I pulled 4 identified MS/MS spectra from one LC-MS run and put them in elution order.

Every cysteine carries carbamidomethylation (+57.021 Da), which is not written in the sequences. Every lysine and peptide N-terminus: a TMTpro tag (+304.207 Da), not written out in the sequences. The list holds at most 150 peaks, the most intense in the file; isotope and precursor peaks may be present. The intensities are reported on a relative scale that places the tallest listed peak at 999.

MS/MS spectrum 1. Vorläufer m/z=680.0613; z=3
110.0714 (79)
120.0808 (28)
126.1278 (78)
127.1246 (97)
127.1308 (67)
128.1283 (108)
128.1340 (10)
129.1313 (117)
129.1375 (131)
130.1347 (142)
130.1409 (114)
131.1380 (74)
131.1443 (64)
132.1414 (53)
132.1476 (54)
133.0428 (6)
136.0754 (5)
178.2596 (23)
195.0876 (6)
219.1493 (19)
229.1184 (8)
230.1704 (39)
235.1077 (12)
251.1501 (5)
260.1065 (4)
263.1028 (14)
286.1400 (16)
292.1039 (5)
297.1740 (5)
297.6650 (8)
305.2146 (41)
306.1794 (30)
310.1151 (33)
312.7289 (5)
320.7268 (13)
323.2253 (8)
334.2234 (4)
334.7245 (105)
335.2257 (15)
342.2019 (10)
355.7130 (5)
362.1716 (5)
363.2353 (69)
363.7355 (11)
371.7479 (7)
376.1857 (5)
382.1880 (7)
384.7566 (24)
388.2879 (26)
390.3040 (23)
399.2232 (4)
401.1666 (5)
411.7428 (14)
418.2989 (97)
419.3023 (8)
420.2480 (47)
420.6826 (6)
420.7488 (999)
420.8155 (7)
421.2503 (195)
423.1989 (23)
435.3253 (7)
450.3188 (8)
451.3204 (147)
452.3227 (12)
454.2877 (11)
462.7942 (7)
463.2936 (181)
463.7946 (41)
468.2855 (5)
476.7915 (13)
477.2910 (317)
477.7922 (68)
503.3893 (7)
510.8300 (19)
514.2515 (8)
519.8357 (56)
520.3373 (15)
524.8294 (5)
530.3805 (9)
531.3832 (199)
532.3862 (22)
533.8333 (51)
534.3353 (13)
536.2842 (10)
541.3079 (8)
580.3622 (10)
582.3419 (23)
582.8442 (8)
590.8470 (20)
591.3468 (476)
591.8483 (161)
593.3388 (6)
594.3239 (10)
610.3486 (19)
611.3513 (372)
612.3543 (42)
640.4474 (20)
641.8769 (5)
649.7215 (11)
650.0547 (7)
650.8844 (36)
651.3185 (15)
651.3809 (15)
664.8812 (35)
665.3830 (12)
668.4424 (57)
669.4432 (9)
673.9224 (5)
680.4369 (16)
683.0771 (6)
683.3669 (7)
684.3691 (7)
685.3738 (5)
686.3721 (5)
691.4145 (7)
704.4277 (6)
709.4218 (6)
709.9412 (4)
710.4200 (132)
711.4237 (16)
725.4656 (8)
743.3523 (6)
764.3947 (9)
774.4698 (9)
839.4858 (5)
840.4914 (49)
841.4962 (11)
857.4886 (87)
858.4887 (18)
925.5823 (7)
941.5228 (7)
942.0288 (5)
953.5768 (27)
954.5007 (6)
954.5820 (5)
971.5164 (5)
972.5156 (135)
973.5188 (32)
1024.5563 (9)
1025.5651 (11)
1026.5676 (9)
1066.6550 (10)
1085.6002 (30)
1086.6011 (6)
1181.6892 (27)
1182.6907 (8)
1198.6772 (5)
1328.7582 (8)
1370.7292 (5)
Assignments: y1 at 451.32, y2 at 611.35, y2^2 at 306.18, y3 at 710.42, y3^2 at 355.71, y4 at 857.49, y5 at 972.52, y6 at 1085.60, y7 at 1198.68, y9 at 1370.73, b1 at 418.30, b2 at 531.38, b3 at 668.44, b3^2 at 334.72, b4 at 725.47, b4^2 at 363.24, b5 at 840.49, b5^2 at 420.75, b6 at 953.58, b6^2 at 477.29, b7 at 1066.66, b7^2 at 533.83, b8 at 1181.69, b8^2 at 591.35, b9 at 1328.76, b9^2 at 664.88, y2-18 at 593.34, y2-17 at 594.32, y2-17^2 at 297.67, y5-18 at 954.50, b5-18^2 at 411.74, b6-18^2 at 468.29, b7-18^2 at 524.83, b8-18^2 at 582.34, a1 at 390.30, a2 at 503.39, a3 at 640.45, a6 at 925.58, internal HG at 195.09, internal DL at 229.12, internal DF-28 at 235.11, internal LH at 251.15, internal VC at 260.11, internal DF at 263.10, internal GDL at 286.14, internal HGD at 310.12, internal DLI at 342.20, internal DFV at 362.17, internal IDF at 376.19, internal GDLI at 399.22, internal LHGD at 423.20, imm(H) at 110.07, imm(F) at 120.08, imm(C(cam)) at 133.04, cleaved tag at 305.21, tag reporter at 126.13, tag reporter at 127.12, tag reporter at 127.13, tag reporter at 128.13, tag reporter at 128.13, tag reporter at 129.13, tag reporter at 129.14, tag reporter at 130.13, tag reporter at 130.14, tag reporter at 131.14, tag reporter at 131.14, tag reporter at 132.14, tag reporter at 132.15, b3^2 13C at 335.23, b4^2 13C at 363.74, b1 13C at 419.30, b5^2 13C at 421.25, y1 13C at 452.32, b6^2 13C at 477.79, b2 13C at 532.39, b7^2 13C at 534.34, b8-18^2 13C at 582.84, b8^2 13C at 591.85, y2 13C at 612.35, b9^2 13C at 665.38, b3 13C at 669.44, y3 13C at 711.42, b5 13C at 841.50, y4 13C at 858.49, b6 13C at 954.58, y5 13C at 973.52, y6 13C at 1086.60, b8 13C at 1182.69
ID: ILHGDLIDFVCK, 99%

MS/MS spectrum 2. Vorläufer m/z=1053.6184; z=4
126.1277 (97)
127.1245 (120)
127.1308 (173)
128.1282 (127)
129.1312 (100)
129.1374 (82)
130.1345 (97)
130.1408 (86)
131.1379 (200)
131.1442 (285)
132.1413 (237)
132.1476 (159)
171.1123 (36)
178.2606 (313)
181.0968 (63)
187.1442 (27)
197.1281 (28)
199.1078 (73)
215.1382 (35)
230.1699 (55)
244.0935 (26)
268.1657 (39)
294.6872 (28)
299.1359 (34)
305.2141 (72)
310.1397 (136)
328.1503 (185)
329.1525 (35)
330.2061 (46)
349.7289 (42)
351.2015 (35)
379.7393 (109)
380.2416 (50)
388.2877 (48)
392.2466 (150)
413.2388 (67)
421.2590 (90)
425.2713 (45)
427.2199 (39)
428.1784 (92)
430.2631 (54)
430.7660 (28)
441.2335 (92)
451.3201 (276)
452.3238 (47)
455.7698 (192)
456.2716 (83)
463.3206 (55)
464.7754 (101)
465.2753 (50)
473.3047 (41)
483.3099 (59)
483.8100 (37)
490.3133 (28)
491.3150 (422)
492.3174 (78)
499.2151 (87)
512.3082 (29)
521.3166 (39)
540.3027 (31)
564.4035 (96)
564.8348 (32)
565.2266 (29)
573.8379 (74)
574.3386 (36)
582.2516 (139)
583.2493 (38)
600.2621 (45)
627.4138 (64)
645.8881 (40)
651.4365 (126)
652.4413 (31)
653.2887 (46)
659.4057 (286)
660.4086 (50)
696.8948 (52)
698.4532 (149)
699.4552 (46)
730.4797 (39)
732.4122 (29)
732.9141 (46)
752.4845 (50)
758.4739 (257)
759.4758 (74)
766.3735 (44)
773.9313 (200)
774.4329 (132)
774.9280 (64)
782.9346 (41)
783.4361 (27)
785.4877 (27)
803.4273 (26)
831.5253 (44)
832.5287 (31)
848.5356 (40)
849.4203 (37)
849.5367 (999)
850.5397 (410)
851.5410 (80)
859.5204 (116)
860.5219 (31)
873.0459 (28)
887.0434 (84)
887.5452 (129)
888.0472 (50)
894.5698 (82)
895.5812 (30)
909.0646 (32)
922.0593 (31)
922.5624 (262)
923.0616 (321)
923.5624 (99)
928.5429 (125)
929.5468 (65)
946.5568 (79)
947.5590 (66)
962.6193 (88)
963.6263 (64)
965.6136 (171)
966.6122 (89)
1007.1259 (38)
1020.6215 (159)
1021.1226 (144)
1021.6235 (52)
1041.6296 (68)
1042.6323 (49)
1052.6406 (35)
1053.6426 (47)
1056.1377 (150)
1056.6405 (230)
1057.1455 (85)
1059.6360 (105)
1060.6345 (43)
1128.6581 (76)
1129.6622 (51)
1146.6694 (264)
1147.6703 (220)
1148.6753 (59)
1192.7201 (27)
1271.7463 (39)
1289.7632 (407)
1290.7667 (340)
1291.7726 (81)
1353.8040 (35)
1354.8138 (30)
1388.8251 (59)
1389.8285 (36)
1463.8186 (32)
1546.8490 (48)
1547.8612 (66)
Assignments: y1 at 451.32, y2 at 564.40, y3 at 651.44, y4 at 752.48, y5 at 849.54, y5^2 at 425.27, y6 at 962.62, y8 at 1192.72, y9 at 1289.76, y10 at 1388.83, b1 at 392.25, b2 at 491.32, b4 at 659.41, b5 at 758.47, b6 at 859.52, b7 at 946.56, b8 at 1059.64, b9 at 1146.67, b12^2 at 887.04, b13^2 at 922.56, b15^2 at 1020.62, b16^2 at 1056.14, y5-18 at 831.53, y9-18 at 1271.75, b2-18 at 473.30, b7-18 at 928.54, b8-18 at 1041.63, b9-18 at 1128.66, a2 at 463.32, a5 at 730.48, internal AV at 171.11, internal PT-18 at 181.10, internal TI-28 at 187.14, internal VP at 197.13, internal PT at 199.11, internal TI at 215.14, internal NE at 244.09, internal VPA at 268.17, internal PSN at 299.14, internal PTE-18 at 310.14, internal PTE at 328.15, internal VPTE at 427.22, internal PSNE at 428.18, internal PTEI at 441.23, internal PSNEA at 499.22, internal PSNEAT at 600.26, internal PPK at 627.41, internal PPKA at 698.45, internal PPKAPV at 894.57, cleaved tag at 305.21, tag reporter at 126.13, tag reporter at 127.12, tag reporter at 127.13, tag reporter at 128.13, tag reporter at 129.13, tag reporter at 129.14, tag reporter at 130.13, tag reporter at 130.14, tag reporter at 131.14, tag reporter at 131.14, tag reporter at 132.14, tag reporter at 132.15, internal PTE 13C at 329.15, y1 13C at 452.32, b2 13C at 492.32, y3 13C at 652.44, b4 13C at 660.41, internal PPKA 13C at 699.46, b5 13C at 759.48, y5-18 13C at 832.53, y5 13C at 850.54, y5 13C2 at 851.54, b6 13C at 860.52, b12^2 13C at 887.55, b12^2 13C2 at 888.05, internal PPKAPV 13C at 895.58, b13^2 13C at 923.06, b13^2 13C2 at 923.56, b7-18 13C at 929.55, b7 13C at 947.56, y6 13C at 963.63, b15^2 13C at 1021.12, b15^2 13C2 at 1021.62, b8-18 13C at 1042.63, b16^2 13C at 1056.64, b16^2 13C2 at 1057.15, b8 13C at 1060.63, b9-18 13C at 1129.66, b9 13C at 1147.67, b9 13C2 at 1148.68, y9 13C at 1290.77, y9 13C2 at 1291.77, y10 13C at 1389.83
ID: SVPAVTSLSPPKAPVAPSNEATIVPTEIPTSLK, 99%

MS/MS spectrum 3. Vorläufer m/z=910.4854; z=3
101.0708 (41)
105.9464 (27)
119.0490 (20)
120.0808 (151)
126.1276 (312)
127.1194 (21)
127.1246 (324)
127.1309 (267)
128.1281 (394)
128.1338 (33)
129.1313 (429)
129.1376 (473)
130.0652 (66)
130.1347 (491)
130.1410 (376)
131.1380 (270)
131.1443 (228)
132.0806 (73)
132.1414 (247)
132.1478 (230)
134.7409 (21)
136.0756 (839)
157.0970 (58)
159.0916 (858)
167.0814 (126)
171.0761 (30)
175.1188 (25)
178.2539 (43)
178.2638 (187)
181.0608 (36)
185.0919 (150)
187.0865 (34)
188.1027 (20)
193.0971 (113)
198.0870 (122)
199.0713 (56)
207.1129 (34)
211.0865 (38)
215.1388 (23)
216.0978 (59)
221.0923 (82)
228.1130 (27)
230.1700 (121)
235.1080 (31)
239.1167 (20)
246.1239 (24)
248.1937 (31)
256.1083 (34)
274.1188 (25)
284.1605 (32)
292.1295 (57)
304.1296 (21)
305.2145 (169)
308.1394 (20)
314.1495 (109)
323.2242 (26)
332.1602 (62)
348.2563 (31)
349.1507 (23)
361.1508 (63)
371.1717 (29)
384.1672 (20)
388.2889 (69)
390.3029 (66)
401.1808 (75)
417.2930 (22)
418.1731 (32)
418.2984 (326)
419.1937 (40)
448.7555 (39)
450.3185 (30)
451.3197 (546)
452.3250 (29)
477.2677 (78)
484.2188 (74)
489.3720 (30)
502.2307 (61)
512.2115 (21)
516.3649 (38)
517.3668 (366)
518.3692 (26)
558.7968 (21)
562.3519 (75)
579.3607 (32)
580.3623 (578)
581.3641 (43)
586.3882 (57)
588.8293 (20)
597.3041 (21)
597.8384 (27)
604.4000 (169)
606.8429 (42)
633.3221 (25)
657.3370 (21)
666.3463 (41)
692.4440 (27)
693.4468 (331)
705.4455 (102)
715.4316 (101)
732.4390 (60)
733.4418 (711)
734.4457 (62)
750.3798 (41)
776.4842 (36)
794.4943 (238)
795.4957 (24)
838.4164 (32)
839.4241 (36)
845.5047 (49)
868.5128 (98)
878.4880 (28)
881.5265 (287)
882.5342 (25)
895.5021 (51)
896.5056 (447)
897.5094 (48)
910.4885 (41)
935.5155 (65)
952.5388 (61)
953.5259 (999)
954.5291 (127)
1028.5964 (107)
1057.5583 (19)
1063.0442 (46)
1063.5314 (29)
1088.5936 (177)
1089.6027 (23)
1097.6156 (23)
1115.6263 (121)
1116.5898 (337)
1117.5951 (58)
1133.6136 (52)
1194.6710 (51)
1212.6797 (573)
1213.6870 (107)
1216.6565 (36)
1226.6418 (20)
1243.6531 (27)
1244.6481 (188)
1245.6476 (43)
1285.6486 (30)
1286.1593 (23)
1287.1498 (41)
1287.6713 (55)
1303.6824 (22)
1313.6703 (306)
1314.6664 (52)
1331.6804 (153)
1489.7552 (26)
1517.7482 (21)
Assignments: y1 at 451.32, y2 at 580.36, y3 at 693.45, y4 at 794.49, y5 at 881.53, y6 at 1028.60, y7 at 1115.63, y8 at 1212.68, y8^2 at 606.84, y15^2 at 1063.53, b1 at 418.30, b2 at 517.37, b3 at 604.40, b4 at 733.44, b5 at 896.51, b6 at 953.53, b7 at 1116.59, b8 at 1244.65, b9 at 1331.68, b10 at 1517.75, y2-18 at 562.35, y4-18 at 776.48, y7-18 at 1097.62, y8-18 at 1194.67, y8-18^2 at 597.84, b3-18 at 586.39, b4-18 at 715.43, b5-18 at 878.49, b6-18 at 935.52, b8-18 at 1226.64, b9-18 at 1313.67, a1 at 390.30, a2 at 489.37, a4 at 705.45, a5 at 868.51, a7 at 1088.59, a8 at 1216.66, a9 at 1303.68, a10 at 1489.76, p^3 at 910.49, internal PS-28 at 157.10, internal PS-18 at 167.08, internal PS at 185.09, internal QS-28 at 188.10, internal YG-28 at 193.10, internal QS-18 at 198.09, internal SF-28 at 207.11, internal TL at 215.14, internal QS at 216.10, internal YG at 221.09, internal SF at 235.11, internal SW-28 at 246.12, internal SW-18 at 256.11, internal SW at 274.12, internal YQ at 292.13, internal PSF-18 at 314.15, internal PSF at 332.16, internal GYQ at 349.15, internal SWP at 371.17, internal PSFS at 419.19, internal YGYQ at 512.21, internal PSFSTL at 633.32, imm(Q) at 101.07, imm(F) at 120.08, imm(Y) at 136.08, imm(W) at 159.09, cleaved tag at 305.21, tag reporter at 126.13, tag reporter at 127.12, tag reporter at 127.12, tag reporter at 127.13, tag reporter at 128.13, tag reporter at 128.13, tag reporter at 129.13, tag reporter at 129.14, tag reporter at 130.13, tag reporter at 130.14, tag reporter at 131.14, tag reporter at 131.14, tag reporter at 132.14, tag reporter at 132.15, y1 13C at 452.33, b2 13C at 518.37, y2 13C at 581.36, b4 13C at 734.45, y4 13C at 795.50, y5 13C at 882.53, b5 13C at 897.51, b6 13C at 954.53, a7 13C at 1089.60, b7 13C at 1117.60, y8 13C at 1213.69, b8 13C at 1245.65, b9-18 13C at 1314.67
ID: LVSEYGYQSWPSFSTLEK, 99%

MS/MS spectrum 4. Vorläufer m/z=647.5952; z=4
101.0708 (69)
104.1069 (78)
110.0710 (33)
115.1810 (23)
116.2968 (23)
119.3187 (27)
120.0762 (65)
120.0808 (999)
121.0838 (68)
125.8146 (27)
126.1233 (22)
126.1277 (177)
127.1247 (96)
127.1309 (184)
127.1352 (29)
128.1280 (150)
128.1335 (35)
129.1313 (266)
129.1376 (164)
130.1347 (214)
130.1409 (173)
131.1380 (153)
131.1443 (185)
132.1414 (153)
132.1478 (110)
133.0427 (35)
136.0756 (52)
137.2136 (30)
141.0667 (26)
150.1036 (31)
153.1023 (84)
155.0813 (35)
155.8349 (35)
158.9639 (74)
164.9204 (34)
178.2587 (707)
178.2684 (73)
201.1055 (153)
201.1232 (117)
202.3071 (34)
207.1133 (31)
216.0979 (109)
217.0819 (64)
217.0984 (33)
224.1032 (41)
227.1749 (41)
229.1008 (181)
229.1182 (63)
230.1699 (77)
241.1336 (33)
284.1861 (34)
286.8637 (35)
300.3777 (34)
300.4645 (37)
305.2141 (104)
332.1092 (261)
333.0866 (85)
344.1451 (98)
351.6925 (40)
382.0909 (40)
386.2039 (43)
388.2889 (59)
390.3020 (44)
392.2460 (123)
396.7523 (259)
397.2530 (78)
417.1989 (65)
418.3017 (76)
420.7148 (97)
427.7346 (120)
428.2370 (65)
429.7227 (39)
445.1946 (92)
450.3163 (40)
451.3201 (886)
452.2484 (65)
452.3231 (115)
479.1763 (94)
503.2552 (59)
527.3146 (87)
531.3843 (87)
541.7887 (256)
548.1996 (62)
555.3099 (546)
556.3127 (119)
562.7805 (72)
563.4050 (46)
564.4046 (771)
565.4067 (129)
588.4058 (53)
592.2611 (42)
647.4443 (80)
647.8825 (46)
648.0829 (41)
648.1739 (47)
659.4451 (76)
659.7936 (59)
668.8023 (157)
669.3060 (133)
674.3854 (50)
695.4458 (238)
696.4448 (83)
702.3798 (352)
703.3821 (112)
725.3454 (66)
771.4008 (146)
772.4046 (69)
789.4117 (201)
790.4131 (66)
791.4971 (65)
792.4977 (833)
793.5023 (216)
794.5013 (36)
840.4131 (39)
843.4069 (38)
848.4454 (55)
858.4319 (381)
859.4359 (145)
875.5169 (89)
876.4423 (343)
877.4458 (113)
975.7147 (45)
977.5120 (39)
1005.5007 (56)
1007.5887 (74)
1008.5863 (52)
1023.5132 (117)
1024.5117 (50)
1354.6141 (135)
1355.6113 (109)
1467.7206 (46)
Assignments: y1 at 451.32, y2 at 564.40, y3 at 695.45, y4 at 792.50, y4^2 at 396.75, y6 at 1007.59, b1 at 392.25, b2 at 555.31, b3 at 702.38, b4 at 789.41, b5 at 876.44, b6 at 1023.51, b9 at 1354.61, b4-18 at 771.40, b5-18 at 858.43, b6-18 at 1005.50, a2 at 527.31, a3 at 674.39, a5 at 848.45, internal PM-28 at 201.11, internal IS at 201.12, internal SQ at 216.10, internal TD at 217.08, internal II at 227.17, internal PM at 229.10, internal DI at 229.12, internal TDD at 332.11, internal DDI at 344.15, internal TDDI at 445.19, internal FTDD at 479.18, imm(Q) at 101.07, imm(F) at 120.08, imm(Y) at 136.08, cleaved tag at 305.21, tag reporter at 126.12, tag reporter at 126.13, tag reporter at 127.12, tag reporter at 127.13, tag reporter at 127.14, tag reporter at 128.13, tag reporter at 128.13, tag reporter at 129.13, tag reporter at 129.14, tag reporter at 130.13, tag reporter at 130.14, tag reporter at 131.14, tag reporter at 131.14, tag reporter at 132.14, tag reporter at 132.15, imm(F) 13C at 121.08, y4^2 13C at 397.25, y1 13C at 452.32, b2 13C at 556.31, y2 13C at 565.41, y3 13C at 696.44, b3 13C at 703.38, b4-18 13C at 772.40, b4 13C at 790.41, y4 13C at 793.50, y4 13C2 at 794.50, b5-18 13C at 859.44, b5 13C at 877.45, y6 13C at 1008.59, b6 13C at 1024.51, b9 13C at 1355.61
ID: SYFSSFTDDIISQPMLK, 99%

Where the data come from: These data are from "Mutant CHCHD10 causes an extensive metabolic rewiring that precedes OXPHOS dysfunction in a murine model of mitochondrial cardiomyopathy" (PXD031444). Organism of origin: Mus musculus. For digestion, trypsin was used. The measurements used Orbitrap Fusion Lumos as the mass spectrometer and HCD for fragmentation.